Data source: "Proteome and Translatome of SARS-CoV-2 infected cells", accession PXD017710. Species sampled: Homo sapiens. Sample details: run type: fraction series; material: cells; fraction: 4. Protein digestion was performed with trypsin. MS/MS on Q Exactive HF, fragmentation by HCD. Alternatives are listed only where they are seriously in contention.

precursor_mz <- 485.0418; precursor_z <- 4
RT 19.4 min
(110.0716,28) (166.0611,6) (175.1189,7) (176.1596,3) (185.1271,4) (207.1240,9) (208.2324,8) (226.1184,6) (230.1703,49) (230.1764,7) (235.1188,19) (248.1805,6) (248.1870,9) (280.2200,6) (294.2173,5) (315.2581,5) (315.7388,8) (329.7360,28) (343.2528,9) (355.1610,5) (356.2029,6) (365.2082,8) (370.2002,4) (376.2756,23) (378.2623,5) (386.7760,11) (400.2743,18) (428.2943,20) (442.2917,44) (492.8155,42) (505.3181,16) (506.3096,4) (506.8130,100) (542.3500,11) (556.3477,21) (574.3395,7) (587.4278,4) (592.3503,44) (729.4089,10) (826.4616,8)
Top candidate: [+229.1629]-K[+229.1629]APQEVPHSEK[+229.1629]
Chance of being right: 99%
Modifications: a TMT 6/10/11-plex tag on the N-terminus, a TMT 6/10/11-plex tag on K1 and a TMT 6/10/11-plex tag on K11 | Elemental formula: C78[13C]12H148N19[15N]3O24 | Error: +1.6 ppm | Cleavages seen: 10 of 10 | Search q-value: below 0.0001 | Precursor neutral mass: 1936.138 Da | Stretches of unproven order: none
Fragment matches: imm. H 110.07, int(PH-CO) 207.12, int(PQ) 226.12, cleaved tag 230.17, int(PH) 235.12, b(1)²⁺ 294.22, b(2)²⁺ 329.74, int(PQE) 355.16, y(4)-H2O²⁺ 356.20, y(4)²⁺ 365.21, y(1) 376.28, b(3)²⁺ 378.26, b(4)²⁺ 442.29, y(2) 505.32, b(5)²⁺ 506.81, b(6)²⁺ 556.35, y(3)-H2O 574.34, b(1) 587.43, y(3) 592.35, y(4) 729.41, y(5) 826.46